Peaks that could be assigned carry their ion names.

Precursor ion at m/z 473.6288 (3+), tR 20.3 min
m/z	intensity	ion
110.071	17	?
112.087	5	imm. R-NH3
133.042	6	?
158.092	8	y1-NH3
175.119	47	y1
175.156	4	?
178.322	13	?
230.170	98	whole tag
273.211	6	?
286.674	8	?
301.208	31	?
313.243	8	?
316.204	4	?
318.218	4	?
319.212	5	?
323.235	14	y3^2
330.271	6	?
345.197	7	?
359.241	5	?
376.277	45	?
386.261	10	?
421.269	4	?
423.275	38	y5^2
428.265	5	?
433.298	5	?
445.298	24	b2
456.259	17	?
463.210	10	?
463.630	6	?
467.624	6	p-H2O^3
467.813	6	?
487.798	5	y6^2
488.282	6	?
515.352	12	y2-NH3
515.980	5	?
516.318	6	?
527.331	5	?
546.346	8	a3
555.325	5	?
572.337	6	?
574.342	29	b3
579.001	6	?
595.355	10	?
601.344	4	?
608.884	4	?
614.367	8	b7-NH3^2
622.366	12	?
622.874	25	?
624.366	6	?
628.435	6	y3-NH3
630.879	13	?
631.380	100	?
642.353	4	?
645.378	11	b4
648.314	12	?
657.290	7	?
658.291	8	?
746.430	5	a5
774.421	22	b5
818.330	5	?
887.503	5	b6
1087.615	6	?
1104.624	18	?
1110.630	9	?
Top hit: SK[TMT6plex]EAEIK[TMT6plex]R, probability 99%
Mods: a TMT 6/10/11-plex tag on K2 and a TMT 6/10/11-plex tag on K7
Calculated mass: 1417.8659 Da
Share of listed intensity explained: 41%
Measured neutral mass: 1417.865 Da

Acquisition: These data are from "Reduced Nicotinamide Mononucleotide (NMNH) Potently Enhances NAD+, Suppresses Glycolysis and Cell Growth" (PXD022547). The sample was prepared from Homo sapiens. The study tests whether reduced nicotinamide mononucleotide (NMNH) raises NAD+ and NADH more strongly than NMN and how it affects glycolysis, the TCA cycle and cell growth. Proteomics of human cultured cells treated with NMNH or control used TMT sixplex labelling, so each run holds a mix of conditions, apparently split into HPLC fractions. The protease used was trypsin. The instrument was Orbitrap Fusion Lumos, and the fragmentation method was HCD.